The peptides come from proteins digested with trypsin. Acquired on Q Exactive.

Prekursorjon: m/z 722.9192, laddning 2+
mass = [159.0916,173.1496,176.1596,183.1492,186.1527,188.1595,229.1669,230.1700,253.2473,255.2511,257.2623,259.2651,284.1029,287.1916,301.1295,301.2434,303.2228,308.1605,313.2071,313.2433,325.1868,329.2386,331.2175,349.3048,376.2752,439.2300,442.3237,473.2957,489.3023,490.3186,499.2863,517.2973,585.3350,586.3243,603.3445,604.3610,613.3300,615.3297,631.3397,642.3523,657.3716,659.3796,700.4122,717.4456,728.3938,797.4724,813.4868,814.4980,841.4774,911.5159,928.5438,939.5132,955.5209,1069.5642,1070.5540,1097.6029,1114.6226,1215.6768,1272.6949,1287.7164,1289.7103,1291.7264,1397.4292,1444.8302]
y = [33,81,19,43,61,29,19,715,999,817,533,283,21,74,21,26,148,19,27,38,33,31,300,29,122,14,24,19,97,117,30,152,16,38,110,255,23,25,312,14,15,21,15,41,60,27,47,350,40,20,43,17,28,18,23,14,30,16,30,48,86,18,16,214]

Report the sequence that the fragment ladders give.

Neutral mass 1443.824 Da (precursor m/z 722.9192, 2+).

Reading from the C-terminal end, the y series starts at water plus a proton (19.018):
y1 376.2752: +357.2574 = K(+229.16)
y2 490.3186: +114.0434 = N
y3 604.3610: +114.0424 = N
y4 717.4456: +113.0846 = L/I
y5 814.4980: +97.0524 = P
y6 928.5438: +114.0458 = N
y7 1114.6226: +186.0788 = W
From: last y ion; to: whole peptide (MH+); difference: 330.21 = T with the terminal +229.16

b series read N-terminus first; origin at a proton (1.007):
b1 331.2175: +330.2102 = T with the terminal +229.16
b2 517.2973: +186.0798 = W
b3 631.3397: +114.0424 = N
b4 728.3938: +97.0541 = P
b5 841.4774: +113.0836 = L/I
b6 955.5209: +114.0435 = N
b7 1069.5642: +114.0433 = N
From: last b ion; to: whole peptide (MH+ - H2O); difference: 357.26 = K(+229.16)

We match the spectrum to [TMT6plex]-TWNPINNK[TMT6plex], calculated mass 1443.824 Da. Telling L from I takes more than these masses.

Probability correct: 0.99
Fragment matches: 159.0916 [immonium W]; 230.1700 [intact tag]; 303.2228 [a1]; 325.1868 [int NPI]; 331.2175 [b1]; 376.2752 [y1]; 439.2300 [int NPIN]; 473.2957 [y2-17]; 489.3023 [a2]; 490.3186 [y2]; 499.2863 [b2-18]; 517.2973 [b2]; 603.3445 [a3]; 604.3610 [y3]; 613.3300 [b3-18]; 631.3397 [b3]; 700.4122 [y4-17]; 717.4456 [y4]; 728.3938 [b4]; 797.4724 [y5-17]; 813.4868 [a5]; 814.4980 [y5]; 841.4774 [b5]; 911.5159 [y6-17]; 928.5438 [y6]; 955.5209 [b6]; 1069.5642 [b7]; 1097.6029 [y7-17]; 1114.6226 [y7]; 1444.8302 [precursor]